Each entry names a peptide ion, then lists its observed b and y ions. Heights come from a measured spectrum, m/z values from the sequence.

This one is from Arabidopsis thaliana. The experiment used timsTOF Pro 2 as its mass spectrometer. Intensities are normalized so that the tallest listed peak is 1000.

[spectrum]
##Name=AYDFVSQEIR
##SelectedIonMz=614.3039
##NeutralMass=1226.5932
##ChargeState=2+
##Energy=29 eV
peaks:
mz:288.20 int:329 "y2"
mz:350.13 int:255 "b3"
mz:545.30 int:259 "y4"
mz:596.27 int:387 "b5"
mz:632.34 int:1000 "y5"
mz:731.40 int:420 "y6"
mz:878.47 int:342 "y7"
mz:993.50 int:82 "y8"

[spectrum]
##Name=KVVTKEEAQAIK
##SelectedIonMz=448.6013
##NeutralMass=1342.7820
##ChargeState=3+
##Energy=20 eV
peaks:
mz:230.15 int:503 "y4²⁺"
mz:428.29 int:810 "b4"
mz:443.26 int:255 "b8²⁺"
mz:458.76 int:1000 "y8²⁺"
mz:509.28 int:628 "y9²⁺"
mz:530.33 int:854 "y5"
mz:556.38 int:547 "b5"
mz:558.82 int:540 "y10²⁺"
mz:608.35 int:1000 "y11²⁺"
mz:659.37 int:518 "y6"
mz:788.41 int:635 "y7"
mz:1017.56 int:591 "y9"
mz:1084.60 int:781 "b10"

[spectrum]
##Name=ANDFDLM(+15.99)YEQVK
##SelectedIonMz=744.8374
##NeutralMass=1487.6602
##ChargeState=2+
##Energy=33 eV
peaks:
mz:374.24 int:380 "y3"
mz:448.18 int:465 "b4"
mz:503.28 int:574 "y4"
mz:563.21 int:140 "b5"
mz:666.35 int:628 "y5"
mz:813.38 int:1000 "y6"
mz:823.33 int:604 "b7"
mz:926.47 int:70 "y7"
mz:1041.49 int:302 "y8"
mz:1303.59 int:481 "y10"

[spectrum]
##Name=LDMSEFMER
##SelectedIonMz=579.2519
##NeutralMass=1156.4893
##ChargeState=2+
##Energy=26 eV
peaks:
mz:435.20 int:712 "y3"
mz:576.23 int:347 "b5"
mz:582.27 int:437 "y4"
mz:711.31 int:551 "y5"
mz:798.35 int:1000 "y6"
mz:929.39 int:497 "y7"
mz:1044.41 int:539 "y8"

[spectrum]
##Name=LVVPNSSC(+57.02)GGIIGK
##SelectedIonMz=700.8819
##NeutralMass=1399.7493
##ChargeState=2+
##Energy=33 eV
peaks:
mz:544.35 int:1000 "y6"
mz:791.41 int:516 "y8"
mz:878.44 int:656 "y9"
mz:992.48 int:602 "y10"
mz:1089.54 int:624 "y11"
mz:1188.60 int:591 "y12"

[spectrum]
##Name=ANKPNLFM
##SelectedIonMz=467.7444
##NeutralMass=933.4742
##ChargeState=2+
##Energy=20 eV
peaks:
mz:297.13 int:783 "y2"
mz:621.31 int:957 "y5"
mz:638.36 int:1000 "b6"
mz:749.40 int:891 "y6"
mz:785.43 int:848 "b7"
mz:863.44 int:783 "y7"

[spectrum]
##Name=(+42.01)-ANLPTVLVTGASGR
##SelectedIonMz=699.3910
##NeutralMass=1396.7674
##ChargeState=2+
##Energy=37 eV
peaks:
mz:228.10 int:1000 "b2"
mz:447.23 int:624 "y5"
mz:548.28 int:192 "y6"
mz:647.35 int:404 "y7"
mz:760.43 int:284 "y8"
mz:859.50 int:511 "y9"
mz:960.55 int:440 "y10"
mz:1057.60 int:354 "y11"

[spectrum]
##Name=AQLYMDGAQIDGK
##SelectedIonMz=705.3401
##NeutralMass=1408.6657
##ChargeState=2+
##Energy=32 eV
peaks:
mz:313.19 int:624 "b3"
mz:319.16 int:760 "y3"
mz:432.25 int:539 "y4"
mz:476.25 int:455 "b4"
mz:631.34 int:338 "y6"
mz:688.36 int:422 "y7"
mz:803.39 int:383 "y8"
mz:934.43 int:688 "y9"
mz:1097.49 int:58 "y10"
mz:1210.58 int:1000 "y11"

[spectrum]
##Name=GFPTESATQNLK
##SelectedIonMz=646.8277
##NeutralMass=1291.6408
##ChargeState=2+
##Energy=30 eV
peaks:
mz:603.35 int:973 "y5"
mz:761.42 int:1000 "y7"
mz:890.46 int:202 "y8"
mz:991.51 int:679 "y9"
mz:1088.56 int:991 "y10"

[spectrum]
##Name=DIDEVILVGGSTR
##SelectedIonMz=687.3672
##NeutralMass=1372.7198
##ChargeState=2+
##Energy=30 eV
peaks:
mz:344.15 int:725 "b3"
mz:363.20 int:894 "y3"
mz:420.22 int:466 "y4"
mz:473.19 int:519 "b4"
mz:477.24 int:661 "y5"
mz:572.26 int:545 "b5"
mz:576.31 int:635 "y6"
mz:685.34 int:312 "b6"
mz:689.39 int:878 "y7"
mz:798.42 int:460 "b7"
mz:802.48 int:1000 "y8"
mz:897.49 int:439 "b8"
mz:901.55 int:730 "y9"
mz:1030.59 int:302 "y10"
mz:1145.62 int:275 "y11"

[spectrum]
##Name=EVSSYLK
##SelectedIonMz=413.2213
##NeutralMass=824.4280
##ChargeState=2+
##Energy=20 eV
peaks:
mz:260.20 int:628 "y2"
mz:423.26 int:1000 "y3"
mz:510.29 int:661 "y4"
mz:597.32 int:727 "y5"
mz:696.39 int:281 "y6"